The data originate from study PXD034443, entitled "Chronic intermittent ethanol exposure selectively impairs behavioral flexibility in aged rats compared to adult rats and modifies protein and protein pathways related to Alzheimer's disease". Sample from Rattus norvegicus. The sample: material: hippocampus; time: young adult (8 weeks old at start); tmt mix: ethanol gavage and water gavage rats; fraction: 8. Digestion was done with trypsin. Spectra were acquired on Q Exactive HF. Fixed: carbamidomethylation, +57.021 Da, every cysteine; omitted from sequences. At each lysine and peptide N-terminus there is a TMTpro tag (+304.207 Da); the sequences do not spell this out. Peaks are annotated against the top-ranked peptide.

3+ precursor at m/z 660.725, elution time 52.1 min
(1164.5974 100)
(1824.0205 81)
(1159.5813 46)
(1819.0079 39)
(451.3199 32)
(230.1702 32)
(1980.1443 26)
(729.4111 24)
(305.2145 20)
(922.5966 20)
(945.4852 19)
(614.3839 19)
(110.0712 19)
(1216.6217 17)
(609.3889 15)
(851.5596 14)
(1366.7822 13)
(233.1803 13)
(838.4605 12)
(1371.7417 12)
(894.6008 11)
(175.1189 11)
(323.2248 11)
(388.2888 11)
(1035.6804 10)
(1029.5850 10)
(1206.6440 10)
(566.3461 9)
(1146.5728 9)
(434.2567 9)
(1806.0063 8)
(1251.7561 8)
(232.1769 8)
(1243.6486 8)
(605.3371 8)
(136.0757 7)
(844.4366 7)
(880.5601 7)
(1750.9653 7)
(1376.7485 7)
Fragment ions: 451.32 = y1 | 614.38 = y2 | 729.41 = y3 | 844.44 = y4 | 945.49 = y5 | 1243.65 = y8 | 851.56 = b2 | 922.60 = b3 | 1035.68 = b4 | 1251.76 = b6 | 1366.78 = b7 | 894.60 = a3 | 136.08 = Y immonium | 305.21 = tag ion
Putative peptide: KNAITDDYK
Match probability: 99%
Modified residues: only the fixed ones; Theoretical neutral mass: 1979.1509 Da; Bonds covered: 8 of 8; Neutral mass: 1979.153 Da; Order not fixed by the main ion series: none